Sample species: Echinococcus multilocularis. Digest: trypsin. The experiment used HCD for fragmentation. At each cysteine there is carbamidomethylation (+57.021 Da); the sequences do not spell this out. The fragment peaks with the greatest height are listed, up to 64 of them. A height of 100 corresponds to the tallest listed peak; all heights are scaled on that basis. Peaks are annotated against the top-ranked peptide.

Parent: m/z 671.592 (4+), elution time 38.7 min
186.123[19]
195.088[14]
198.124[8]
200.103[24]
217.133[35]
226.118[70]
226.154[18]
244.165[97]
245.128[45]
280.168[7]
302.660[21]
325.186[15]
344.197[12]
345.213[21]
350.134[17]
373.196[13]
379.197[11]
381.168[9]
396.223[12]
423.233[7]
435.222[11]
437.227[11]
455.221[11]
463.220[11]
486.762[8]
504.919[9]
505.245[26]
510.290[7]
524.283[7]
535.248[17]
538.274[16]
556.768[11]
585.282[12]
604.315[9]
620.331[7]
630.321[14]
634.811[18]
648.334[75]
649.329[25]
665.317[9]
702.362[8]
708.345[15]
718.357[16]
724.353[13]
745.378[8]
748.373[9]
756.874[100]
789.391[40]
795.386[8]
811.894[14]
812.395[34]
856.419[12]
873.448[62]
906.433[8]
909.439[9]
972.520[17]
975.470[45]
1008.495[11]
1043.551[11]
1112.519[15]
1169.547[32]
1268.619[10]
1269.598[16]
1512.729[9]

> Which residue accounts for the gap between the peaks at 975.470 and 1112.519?
Gap of 137.049 observed, consistent with residue mass 137.059 for histidine (H).

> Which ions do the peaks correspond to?
b2 = 186.123, int GH = 195.088, int PQ-CO = 198.124, int AQ = 200.103, int PF-CO = 217.133, int PQ = 226.118, y2-H2O = 226.154, y2 = 244.165, int PF = 245.128, y5++ = 302.660, int PQV = 325.186, int PFV = 344.197, y3 = 345.213, int FSD = 350.134, b7++ = 373.196, int GHW = 381.168, int PQVA = 396.223, b8++ = 437.227, int FSDL = 463.220, b9++ = 486.762, y13+++ = 504.919, y4 = 505.245, int PQVAQ = 524.283, b5 = 535.248, int PFVGH = 538.274, y9++ = 556.768, y10++ = 585.282, y5 = 604.315, b6-H2O = 630.321, y11++ = 634.811, b6 = 648.334, y12++ = 708.345, y6 = 718.357, int PFVGHW = 724.353, b7 = 745.378, y13-NH3++ = 748.373, y13++ = 756.874, y7 = 789.391, y14-H2O++ = 811.894, y14-NH3++ = 812.395, y15++ = 856.419, b8 = 873.448, b9 = 972.520, y8 = 975.470, b10 = 1043.551, y9 = 1112.519, y10 = 1169.547, y11 = 1268.619, y13 = 1512.729

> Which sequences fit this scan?
GKFSDLPQVAQPFVGHWANVCTPK
P(correct): 0.99
Not ruled out: none

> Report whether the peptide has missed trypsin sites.
The chain stayed uncut after K2, which makes 1.